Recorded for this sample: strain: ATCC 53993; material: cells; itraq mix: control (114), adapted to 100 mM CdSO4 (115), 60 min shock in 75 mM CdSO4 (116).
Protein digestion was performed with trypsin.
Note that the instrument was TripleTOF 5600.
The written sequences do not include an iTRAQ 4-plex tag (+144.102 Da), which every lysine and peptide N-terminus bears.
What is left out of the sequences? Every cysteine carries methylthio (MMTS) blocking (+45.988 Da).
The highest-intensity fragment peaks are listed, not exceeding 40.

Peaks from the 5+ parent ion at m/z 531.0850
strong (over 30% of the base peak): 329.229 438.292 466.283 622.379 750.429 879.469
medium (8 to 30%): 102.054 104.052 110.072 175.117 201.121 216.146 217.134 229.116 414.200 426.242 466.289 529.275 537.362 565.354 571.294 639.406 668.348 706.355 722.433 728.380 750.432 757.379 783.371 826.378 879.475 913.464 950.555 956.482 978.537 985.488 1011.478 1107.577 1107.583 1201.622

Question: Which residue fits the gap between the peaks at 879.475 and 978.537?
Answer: Subtraction gives 99.062, which matches the residue mass of valine (V) (99.068).

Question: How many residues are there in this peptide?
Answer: A total of 21 residues.

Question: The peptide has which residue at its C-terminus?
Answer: R, that is, arginine.

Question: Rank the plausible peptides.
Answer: ALHVGQEVEVMILDIDEERRR
Confidence: confident, 99%

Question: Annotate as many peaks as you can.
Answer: 438.29 = a3; 329.23 = b2; 622.38 = b5; 565.35 = b4; 879.48 = b7; 1107.58 = b9; 722.43 = a6; 978.54 = b8; 175.12 = y1; 750.43 = b6; 201.12 = int. EV-CO; 216.15 = b1; 229.12 = int. EV; 1201.62 = y9; 956.48 = y7-NH3; 104.05 = Imm-M; 571.29 = int. EERR; 728.38 = y5-NH3; 537.36 = a4; 110.07 = Imm-H; 102.05 = Imm-E; 466.29 = b3

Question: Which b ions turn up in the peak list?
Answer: b1, b2, b3, b4, b5, b6, b7, b8 and b9.

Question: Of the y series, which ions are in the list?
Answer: y1 and y9.

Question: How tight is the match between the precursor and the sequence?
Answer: The error is -3.6 ppm relative to the theoretical m/z of 531.0869.

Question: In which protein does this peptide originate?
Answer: 30S ribosomal protein S1 (DN052_02460, A0A2W1K5E4), residues 330 to 350; it is shared, with other genes numbering 1.